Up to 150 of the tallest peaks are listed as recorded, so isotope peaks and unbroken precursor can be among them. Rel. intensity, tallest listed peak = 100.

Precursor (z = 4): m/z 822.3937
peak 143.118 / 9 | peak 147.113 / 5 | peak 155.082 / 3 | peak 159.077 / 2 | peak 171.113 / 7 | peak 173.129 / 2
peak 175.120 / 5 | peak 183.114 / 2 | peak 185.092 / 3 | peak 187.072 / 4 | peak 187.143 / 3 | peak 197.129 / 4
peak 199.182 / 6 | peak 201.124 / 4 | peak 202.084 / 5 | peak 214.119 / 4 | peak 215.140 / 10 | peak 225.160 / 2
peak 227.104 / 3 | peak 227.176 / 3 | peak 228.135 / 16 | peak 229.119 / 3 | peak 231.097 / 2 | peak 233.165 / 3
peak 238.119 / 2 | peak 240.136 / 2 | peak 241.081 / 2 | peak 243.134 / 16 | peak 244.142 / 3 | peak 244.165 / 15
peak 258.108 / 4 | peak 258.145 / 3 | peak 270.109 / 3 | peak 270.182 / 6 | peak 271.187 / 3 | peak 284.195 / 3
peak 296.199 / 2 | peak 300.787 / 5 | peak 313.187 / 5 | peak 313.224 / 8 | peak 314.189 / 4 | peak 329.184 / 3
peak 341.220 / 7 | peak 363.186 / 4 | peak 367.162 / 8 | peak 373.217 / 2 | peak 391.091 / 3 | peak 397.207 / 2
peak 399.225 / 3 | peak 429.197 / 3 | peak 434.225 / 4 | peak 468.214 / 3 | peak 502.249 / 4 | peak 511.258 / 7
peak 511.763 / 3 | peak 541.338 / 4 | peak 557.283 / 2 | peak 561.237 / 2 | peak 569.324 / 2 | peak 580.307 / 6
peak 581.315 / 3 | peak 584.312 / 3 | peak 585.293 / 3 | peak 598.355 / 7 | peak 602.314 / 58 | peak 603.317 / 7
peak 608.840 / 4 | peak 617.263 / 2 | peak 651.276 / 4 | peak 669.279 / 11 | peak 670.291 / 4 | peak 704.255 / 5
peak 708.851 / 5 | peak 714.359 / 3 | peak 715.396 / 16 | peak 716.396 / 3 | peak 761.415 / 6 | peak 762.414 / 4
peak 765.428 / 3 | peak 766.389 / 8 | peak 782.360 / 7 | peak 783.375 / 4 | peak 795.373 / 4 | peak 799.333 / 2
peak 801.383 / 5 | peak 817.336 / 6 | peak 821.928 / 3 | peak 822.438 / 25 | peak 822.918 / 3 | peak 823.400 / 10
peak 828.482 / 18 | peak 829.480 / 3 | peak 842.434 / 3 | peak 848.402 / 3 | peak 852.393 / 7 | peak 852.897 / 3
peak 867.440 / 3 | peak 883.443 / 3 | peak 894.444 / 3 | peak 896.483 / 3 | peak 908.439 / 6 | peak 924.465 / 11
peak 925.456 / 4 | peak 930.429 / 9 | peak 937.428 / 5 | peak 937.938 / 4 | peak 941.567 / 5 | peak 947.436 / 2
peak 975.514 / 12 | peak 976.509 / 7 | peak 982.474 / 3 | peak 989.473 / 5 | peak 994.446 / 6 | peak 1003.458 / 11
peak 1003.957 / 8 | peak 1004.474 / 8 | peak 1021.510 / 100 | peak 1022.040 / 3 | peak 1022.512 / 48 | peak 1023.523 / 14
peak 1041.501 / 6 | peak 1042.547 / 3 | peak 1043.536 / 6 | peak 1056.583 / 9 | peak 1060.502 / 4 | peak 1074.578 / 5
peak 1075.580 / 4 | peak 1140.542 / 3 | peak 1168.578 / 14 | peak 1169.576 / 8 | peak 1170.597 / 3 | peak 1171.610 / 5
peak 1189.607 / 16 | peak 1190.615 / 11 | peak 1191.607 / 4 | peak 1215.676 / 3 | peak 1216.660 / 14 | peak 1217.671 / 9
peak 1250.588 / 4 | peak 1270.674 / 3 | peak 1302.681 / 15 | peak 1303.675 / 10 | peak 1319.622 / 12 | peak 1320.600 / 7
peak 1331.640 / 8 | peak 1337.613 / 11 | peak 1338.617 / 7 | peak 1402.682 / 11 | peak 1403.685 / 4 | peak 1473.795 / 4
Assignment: EQFYH(+57.02)KVNFSPPGDTSNLFPGTWYLER
Chance of being right: 40%
Competing matches: EQFYHK(+57.02)VNFSPPGDTSNLFPGTWYLER - 25%
Annotated peaks under the best match: 175.120 (y1), 241.081 (b2-NH3), 258.108 (b2), 270.109 (int(PGD)), 367.162 (int(PPGD)), 434.225 (y6^2+), 502.249 (y8-H2O^2+), 511.258 (y8^2+), 511.763 (y8^2+ 13C), 580.307 (y4), 581.315 (y4 13C), 708.851 (b11-H2O^2+), 766.389 (y5), 842.434 (y22^3+), 852.393 (b14^2+), 852.897 (b14^2+ 13C), 867.440 (y6), 924.465 (y7), 937.428 (b16-H2O^2+), 937.938 (b16-H2O^2+ 13C), 989.473 (b7), 994.446 (b17-H2O^2+), 1003.458 (b17^2+), 1003.957 (b17^2+ 13C), 1004.474 (y8-NH3), 1021.510 (y8), 1022.512 (y8 13C), 1023.523 (y8 13C2), 1140.542 (y20-H2O^2+), 1168.578 (y9), 1169.576 (y9 13C), 1250.588 (b9), 1319.622 (b10-H2O), 1320.600 (b10-NH3), 1337.613 (b10), 1338.617 (b10 13C)

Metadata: The sample comes from Rattus norvegicus. Experimental condition: strain: Sprague-Dawley; material: liver; treatment: none (standard diet alone); dose: 0 mg/kg body weight; medium: standard diet; time: 12 weeks. Cleaved with trypsin. Instrument: Q Exactive, HCD.